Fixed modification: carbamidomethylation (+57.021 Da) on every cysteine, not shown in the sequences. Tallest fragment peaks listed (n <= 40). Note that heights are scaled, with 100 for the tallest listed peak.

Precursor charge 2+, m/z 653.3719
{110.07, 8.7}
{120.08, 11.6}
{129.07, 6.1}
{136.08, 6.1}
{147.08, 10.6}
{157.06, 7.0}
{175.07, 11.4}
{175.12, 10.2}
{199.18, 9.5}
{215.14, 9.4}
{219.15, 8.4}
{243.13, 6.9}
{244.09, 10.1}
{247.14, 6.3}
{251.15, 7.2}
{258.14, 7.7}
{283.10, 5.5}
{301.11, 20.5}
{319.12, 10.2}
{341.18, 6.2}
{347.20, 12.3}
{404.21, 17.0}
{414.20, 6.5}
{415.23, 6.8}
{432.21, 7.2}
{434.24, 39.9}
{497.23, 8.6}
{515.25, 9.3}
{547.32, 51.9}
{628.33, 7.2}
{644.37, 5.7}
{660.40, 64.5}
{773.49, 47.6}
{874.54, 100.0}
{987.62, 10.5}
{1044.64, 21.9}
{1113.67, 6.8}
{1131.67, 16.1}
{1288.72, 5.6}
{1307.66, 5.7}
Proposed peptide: SSSGLTLLLSATR 0.99
PTMs: none; Formula: C55H100N16O20; Precursor error: -0.6 ppm; Bond coverage: 10 of 12; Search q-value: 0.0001; Order not fixed by the main ion series: A11-T12
Annotation:
| m/z | ion |
|---|---|
| 147.08 | a2 |
| 157.06 | b2-H2O |
| 175.07 | b2 |
| 175.12 | y1 |
| 215.14 | internal-LT |
| 244.09 | b3-H2O |
| 258.14 | internal-SGL |
| 301.11 | b4-H2O |
| 319.12 | b4 |
| 347.20 | y3 |
| 404.21 | a5 |
| 414.20 | b5-H2O |
| 432.21 | b5 |
| 434.24 | y4 |
| 515.25 | b6-H2O |
| 547.32 | y5 |
| 628.33 | b7-H2O |
| 644.37 | precursor-H2O++ |
| 660.40 | y6 |
| 773.49 | y7 |
| 874.54 | y8 |
| 987.62 | y9 |
| 1044.64 | y10 |
| 1113.67 | y11-H2O |
| 1131.67 | y11 |

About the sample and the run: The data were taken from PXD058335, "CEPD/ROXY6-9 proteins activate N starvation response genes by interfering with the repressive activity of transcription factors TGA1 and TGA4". The sample was prepared from Arabidopsis thaliana. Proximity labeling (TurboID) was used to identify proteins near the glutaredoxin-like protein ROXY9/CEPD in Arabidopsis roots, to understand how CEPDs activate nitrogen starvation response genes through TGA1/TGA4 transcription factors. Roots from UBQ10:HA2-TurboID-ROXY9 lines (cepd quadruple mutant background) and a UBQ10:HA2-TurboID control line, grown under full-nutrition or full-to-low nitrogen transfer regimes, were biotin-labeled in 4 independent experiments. Roots labeled with 150 µM biotin for 1 h; streptavidin bead enrichment of biotinylated proteins, SDS-PAGE in-gel trypsin digest, C18 StageTip cleanup; nanoLC-MS/MS on Q Exactive HF, DDA top10 HCD. Recorded for this sample: strain: Col-0; material: root; treatment: biotin 150 µM, 1 h; extract: streptavidin pull-down of biotinylated proteins. Protease: trypsin. Acquisition was done on Q Exactive HF. Processing: isotope clusters collapsed and converted to charge 1; other peaks left as measured.